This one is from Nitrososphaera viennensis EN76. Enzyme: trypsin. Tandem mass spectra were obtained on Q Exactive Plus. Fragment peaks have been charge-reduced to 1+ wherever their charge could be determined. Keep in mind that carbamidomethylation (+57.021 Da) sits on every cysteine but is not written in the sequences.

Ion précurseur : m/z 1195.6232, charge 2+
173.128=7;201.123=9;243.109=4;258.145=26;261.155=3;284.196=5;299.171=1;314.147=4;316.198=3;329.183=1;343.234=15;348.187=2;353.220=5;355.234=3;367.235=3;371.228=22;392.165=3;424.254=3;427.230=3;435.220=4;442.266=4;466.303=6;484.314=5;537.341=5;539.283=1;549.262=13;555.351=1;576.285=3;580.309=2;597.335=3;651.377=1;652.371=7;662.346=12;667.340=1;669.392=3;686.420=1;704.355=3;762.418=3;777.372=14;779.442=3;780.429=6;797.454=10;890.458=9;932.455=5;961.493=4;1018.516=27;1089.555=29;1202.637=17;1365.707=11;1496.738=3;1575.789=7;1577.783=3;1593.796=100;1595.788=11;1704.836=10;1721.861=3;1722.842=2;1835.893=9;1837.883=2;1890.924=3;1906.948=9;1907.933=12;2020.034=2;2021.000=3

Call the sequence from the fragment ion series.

A neutral mass of 2389.232 Da follows from the precursor at m/z 1195.6232 with charge 2+.

From a start of water plus a proton (19.018), the y ions read from the C-terminal end:
y2 261.155: +242.137 = a gap that could be E + L/I, or K + N
y3 348.187: +87.032 = S
y4 435.220: +87.033 = S
y5 549.262: +114.042 = N
y6 662.346: +113.084 = L/I
y7 777.372: +115.026 = D
y8 890.458: +113.086 = L/I
y9 961.493: +71.035 = A
y10 1018.516: +57.023 = G
y11 1089.555: +71.039 = A
y12 1202.637: +113.082 = L/I
y13 1365.707: +163.070 = Y
y14 1496.738: +131.031 = M
y15 1593.796: +97.058 = P
y16 1721.861: +128.065 = Q
y17 1835.893: +114.032 = N
y18 1906.948: +71.055 = A
Taking the last y ion from MH+ leaves 483.29 = a stretch that the mass alone does not identify

The b ladder begins at 1.007 (a proton) and is read from the N-terminus:
b2 201.123: +200.116 = a gap that could be L/I + S, or T + V
b3 258.145: +57.022 = G
b4 371.228: +113.083 = L/I
b5 484.314: +113.086 = L/I
b6 555.351: +71.037 = A
b7 669.392: +114.041 = N
b8 797.454: +128.062 = Q

Reading, N- to C-terminus: (200.116 Da)GLLANQPMYLAGALDLNSS(242.137 Da) (unresolved stretches are given as masses). Mass does not tell L from I, so L stands for either.

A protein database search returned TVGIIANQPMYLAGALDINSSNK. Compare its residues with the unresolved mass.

Gap 200.116 -> TV (200.116)
Gap 242.137 -> NK (242.138)
Its calculated mass is 2389.231 Da, and the precursor gives 2389.232.

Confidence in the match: 99%
Labelled peaks:
173.128: a2
201.123: b2
243.109: int. NQ
258.145: b3
261.155: y2
284.196: int. GII
299.171: int. IAN
314.147: int. ANQ
343.234: a4
348.187: y3
353.220: b4-H2O
355.234: int. GIIA
371.228: b4
392.165: int. PMY
427.230: int. IANQ
435.220: y4
466.303: b5-H2O
484.314: b5
537.341: b6-H2O
549.262: y5
555.351: b6
576.285: int. PMYLA
651.377: b7-H2O
652.371: b7-NH3
662.346: y6
669.392: b7
777.372: y7
779.442: b8-H2O
780.429: b8-NH3
797.454: b8
890.458: y8
961.493: y9
1018.516: y10
1089.555: y11
1202.637: y12
1365.707: y13
1496.738: y14
1575.789: y15-H2O
1593.796: y15
1704.836: y16-NH3
1721.861: y16
1835.893: y17
1906.948: y18